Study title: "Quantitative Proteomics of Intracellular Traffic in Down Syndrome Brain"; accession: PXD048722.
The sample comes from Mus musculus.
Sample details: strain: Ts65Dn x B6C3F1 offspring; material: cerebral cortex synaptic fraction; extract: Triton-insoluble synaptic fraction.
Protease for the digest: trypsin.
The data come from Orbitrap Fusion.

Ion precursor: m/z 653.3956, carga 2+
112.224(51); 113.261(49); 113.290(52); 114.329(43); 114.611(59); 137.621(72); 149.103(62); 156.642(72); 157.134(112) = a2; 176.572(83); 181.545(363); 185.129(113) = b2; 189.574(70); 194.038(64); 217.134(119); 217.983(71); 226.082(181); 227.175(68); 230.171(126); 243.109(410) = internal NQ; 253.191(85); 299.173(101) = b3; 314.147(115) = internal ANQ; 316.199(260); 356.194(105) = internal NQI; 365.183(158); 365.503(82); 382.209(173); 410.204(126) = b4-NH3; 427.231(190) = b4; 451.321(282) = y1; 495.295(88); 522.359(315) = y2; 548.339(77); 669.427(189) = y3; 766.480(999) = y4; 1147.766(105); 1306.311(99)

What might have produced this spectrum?
- LANQIPFAK(tmtpro), 0.99

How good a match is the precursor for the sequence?
Error -0.8 ppm vs. calculated m/z 653.3961.

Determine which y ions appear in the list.
y1, y2, y3 and y4.

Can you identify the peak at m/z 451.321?
That peak, m/z 451.321, is y1: the last residue (K), charge 1+.